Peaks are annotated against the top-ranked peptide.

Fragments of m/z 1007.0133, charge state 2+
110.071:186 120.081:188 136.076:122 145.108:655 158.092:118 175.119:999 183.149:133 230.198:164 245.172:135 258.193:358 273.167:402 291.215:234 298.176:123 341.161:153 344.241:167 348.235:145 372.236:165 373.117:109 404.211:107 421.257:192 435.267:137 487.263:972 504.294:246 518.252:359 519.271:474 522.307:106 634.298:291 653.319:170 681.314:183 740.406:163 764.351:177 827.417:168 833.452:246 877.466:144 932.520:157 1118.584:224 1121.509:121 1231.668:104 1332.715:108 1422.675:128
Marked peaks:
| m/z | ion |
|---|---|
| 120.081 | immonium F |
| 136.076 | immonium Y |
| 145.108 | cleaved tag |
| 158.092 | y1-NH3+ |
| 175.119 | y1+ |
| 245.172 | a1+ |
| 273.167 | b1+ |
| 298.176 | int PIS |
| 404.211 | b2+ |
| 518.252 | b3+ |
| 653.319 | a4+ |
| 681.314 | b4+ |
| 764.351 | b5-H2O+ |
| 833.452 | y7+ |
| 932.520 | y8+ |
| 1118.584 | y10+ |
| 1231.668 | y11+ |
| 1332.715 | y12+ |
Proposed sequence: (itraq4)-QMNYTIGEVPISFVDR
Chance of being right: 99%
Mods: an iTRAQ 4-plex tag on the N-terminus; Formula: C87[13C]3H141N22[15N]O27S; Theoretical neutral mass: 2012.0159 Da; Precursor error: -1.9 ppm; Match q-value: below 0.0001; From protein: Dolichol-phosphate mannosyltransferase subunit 1 (Dpm1, O70152); Location: 219-234; Species: Mus musculus; Residues whose order the peaks leave open: G7-E8, P10-D15

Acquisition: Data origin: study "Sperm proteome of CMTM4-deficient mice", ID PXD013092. The sample material stems from Mus musculus. Sample conditions: material: sperm; itraq mix: Cmtm4 knockout and wild type. The enzyme used for digestion was trypsin. For these measurements the instrument was Q Exactive.